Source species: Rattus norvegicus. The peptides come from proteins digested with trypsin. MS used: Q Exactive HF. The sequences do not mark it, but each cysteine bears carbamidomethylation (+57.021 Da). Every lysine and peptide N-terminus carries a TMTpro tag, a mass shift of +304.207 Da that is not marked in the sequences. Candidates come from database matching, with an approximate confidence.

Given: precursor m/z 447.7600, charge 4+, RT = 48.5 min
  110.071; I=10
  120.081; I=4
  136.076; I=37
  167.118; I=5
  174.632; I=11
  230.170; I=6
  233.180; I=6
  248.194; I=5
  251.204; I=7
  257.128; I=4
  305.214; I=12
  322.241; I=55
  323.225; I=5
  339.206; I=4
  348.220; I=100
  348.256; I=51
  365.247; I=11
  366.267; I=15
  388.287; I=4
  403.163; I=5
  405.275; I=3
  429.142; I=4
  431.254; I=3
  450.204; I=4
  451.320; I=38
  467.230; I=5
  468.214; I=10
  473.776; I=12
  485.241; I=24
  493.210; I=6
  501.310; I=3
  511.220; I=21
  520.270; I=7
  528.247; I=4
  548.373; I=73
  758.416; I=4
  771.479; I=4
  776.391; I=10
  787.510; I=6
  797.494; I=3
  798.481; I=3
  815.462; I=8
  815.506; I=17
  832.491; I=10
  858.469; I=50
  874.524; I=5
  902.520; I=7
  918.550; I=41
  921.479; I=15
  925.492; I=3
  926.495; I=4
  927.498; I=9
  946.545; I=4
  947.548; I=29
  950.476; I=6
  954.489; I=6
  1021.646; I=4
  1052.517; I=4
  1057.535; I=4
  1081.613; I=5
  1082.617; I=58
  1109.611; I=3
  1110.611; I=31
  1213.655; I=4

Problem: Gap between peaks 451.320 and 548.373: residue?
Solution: gap=97.053; residue=proline (P); residue mass=97.053

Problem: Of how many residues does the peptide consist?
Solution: Residue count: 10.

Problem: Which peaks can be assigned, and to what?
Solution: 451.320: y(1) | 548.373: y(2) | 815.506: b(5) | 946.545: b(6) | 473.776: b(6)^2 | 1109.611: b(7) | 1057.535: y(6)-17 | 501.310: b(2)-17 | 797.494: b(5)-18 | 798.481: b(5)-17 | 787.510: a(5) | 918.550: a(6) | 1081.613: a(7) | 136.076: imm. Y | 305.214: tag ion

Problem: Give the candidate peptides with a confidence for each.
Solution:
- GRPVTMYMPK, firm

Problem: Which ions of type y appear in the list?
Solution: y1 and y2.